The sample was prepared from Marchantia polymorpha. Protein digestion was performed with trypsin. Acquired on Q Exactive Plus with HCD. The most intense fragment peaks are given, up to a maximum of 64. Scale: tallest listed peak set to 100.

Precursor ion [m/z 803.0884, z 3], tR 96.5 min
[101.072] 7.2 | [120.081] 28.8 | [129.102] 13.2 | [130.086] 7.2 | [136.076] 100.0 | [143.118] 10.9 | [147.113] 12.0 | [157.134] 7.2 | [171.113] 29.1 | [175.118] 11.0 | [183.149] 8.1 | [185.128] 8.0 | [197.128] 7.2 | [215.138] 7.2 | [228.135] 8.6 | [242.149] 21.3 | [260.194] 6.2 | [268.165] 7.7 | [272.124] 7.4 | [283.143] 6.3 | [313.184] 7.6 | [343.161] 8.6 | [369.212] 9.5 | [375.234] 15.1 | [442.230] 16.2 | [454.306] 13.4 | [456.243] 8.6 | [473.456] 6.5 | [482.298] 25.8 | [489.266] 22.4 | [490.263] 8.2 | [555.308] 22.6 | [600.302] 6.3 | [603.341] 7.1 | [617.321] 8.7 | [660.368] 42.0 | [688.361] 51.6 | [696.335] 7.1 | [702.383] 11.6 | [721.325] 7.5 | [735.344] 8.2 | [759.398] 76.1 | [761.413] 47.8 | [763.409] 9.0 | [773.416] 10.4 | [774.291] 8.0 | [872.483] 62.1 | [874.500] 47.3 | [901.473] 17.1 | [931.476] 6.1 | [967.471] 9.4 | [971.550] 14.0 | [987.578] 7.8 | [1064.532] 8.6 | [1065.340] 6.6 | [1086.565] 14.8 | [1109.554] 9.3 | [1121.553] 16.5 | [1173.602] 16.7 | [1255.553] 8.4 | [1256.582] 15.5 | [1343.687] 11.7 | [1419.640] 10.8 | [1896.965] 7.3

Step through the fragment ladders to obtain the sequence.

Neutral mass 2406.243 Da (precursor m/z 803.0884, 3+).

Stepping through the y ions from the C-terminus, beginning from water plus a proton (19.018):
y1 147.113: +128.095 = K
y(n) 489.266: +342.153 = a gap (residues unknown)
y(n) 617.321: +128.055 = Q
y(n) 688.361: +71.040 = A
y(n) 759.398: +71.037 = A
y(n) 872.483: +113.085 = L/I
y(n) 971.550: +99.067 = V
y(n) 1086.565: +115.015 = D
y(n) 1173.602: +87.037 = S
Taking the last y ion from MH+ leaves 1233.65 = a gap (residues unknown)

In the b series, reading runs from the N-terminus and begins at a proton (1.007):
b2 171.113: +170.106 = a gap that fits A + V, or G + L/I (order open)
b3 242.149: +71.036 = A
b4 313.184: +71.035 = A
b5 442.230: +129.046 = E
b6 555.308: +113.078 = L/I
b7 702.383: +147.075 = F
b8 773.416: +71.033 = A
b9 901.473: +128.057 = Q
b10 1064.532: +163.059 = Y
b11 1121.553: +57.021 = G

Given the precursor mass, the b ion at 1121.553 and the y ion at 1173.602 break bonds that are 113.10 apart: L/I

Result: {170.106}AAELFAQYGLSDVLAAQ{342.153}K, incomplete where a mass is shown. L is written for L/I.

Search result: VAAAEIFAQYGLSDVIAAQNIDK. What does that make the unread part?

170.106 = VA (calculated 170.106)
342.153 = NID (calculated 342.154)
The whole peptide comes to 2406.243 Da, against 2406.243 measured.

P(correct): 99%
Marked peaks:
  136.076 Y immonium
  759.398 y7+
  872.483 y8+
  688.361 y6+
  171.113 b2+
  120.081 F immonium
  555.308 b6+
  489.266 y4+
  242.149 b3+
  901.473 b9+
  1173.602 y11+
  1121.553 b11+
  442.230 b5+
  1086.565 y10+
  971.550 y9+
  129.102 y1-H2O+
  147.113 y1+
  702.383 b7+
  143.118 a2+
  773.416 b8+
  617.321 y5+
  1064.532 b10+
  228.135 internal NI
  343.161 internal NID
  185.128 internal IA
  313.184 b4+
  272.124 internal AAE
  130.086 y1-NH3+
  101.072 Q immonium
  157.134 internal IA-CO
  600.302 y5-NH3+